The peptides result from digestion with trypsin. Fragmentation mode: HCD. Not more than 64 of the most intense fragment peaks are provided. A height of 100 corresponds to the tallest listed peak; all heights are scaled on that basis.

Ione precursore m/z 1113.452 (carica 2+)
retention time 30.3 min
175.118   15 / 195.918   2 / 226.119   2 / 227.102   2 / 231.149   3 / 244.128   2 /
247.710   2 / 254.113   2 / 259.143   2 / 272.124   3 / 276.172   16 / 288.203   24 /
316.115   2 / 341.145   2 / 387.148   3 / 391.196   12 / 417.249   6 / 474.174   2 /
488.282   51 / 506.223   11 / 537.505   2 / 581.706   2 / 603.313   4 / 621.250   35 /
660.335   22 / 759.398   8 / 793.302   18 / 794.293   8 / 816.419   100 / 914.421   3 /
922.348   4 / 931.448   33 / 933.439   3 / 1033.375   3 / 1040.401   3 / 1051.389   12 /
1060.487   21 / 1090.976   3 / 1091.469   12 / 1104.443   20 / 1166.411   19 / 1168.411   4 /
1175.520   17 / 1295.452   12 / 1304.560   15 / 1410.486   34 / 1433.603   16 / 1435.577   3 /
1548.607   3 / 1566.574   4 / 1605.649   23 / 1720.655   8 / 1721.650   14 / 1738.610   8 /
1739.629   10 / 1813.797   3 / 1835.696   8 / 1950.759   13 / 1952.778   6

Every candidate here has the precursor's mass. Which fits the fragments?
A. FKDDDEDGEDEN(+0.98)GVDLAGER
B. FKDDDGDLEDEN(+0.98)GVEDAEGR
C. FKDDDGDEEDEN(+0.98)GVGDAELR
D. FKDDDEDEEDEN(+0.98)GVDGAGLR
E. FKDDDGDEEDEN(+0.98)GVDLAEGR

Which one? C, FKDDDGDEEDEN(+0.98)GVGDAELR. The matched b and y ions number 22 for A, 12 for B, 30 for C, 10 for D and 25 for E.

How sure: 0.99
Interpreted peaks: 175.118 is y(1); 244.128 is int. KD; 259.143 is b(2)-NH3; 272.124 is int. N(+0.98)GV; 276.172 is b(2); 288.203 is y(2); 316.115 is int. DAE; 391.196 is b(3); 417.249 is y(3); 488.282 is y(4); 506.223 is b(4); 603.313 is y(5); 621.250 is b(5); 660.335 is y(6); 759.398 is y(7); 793.302 is b(7); 816.419 is y(8); 914.421 is y(9)-NH3; 922.348 is b(8); 931.448 is y(9); 1033.375 is b(9)-H2O; 1051.389 is b(9); 1060.487 is y(10); 1104.443 is precursor-H2O 2+; 1166.411 is b(10); 1175.520 is y(11); 1295.452 is b(11); 1304.560 is y(12); 1410.486 is b(12); 1433.603 is y(13); 1548.607 is y(14); 1566.574 is b(14); 1605.649 is y(15); 1720.655 is y(16); 1721.650 is y(16) isotope; 1738.610 is b(16); 1835.696 is y(17); 1950.759 is y(18)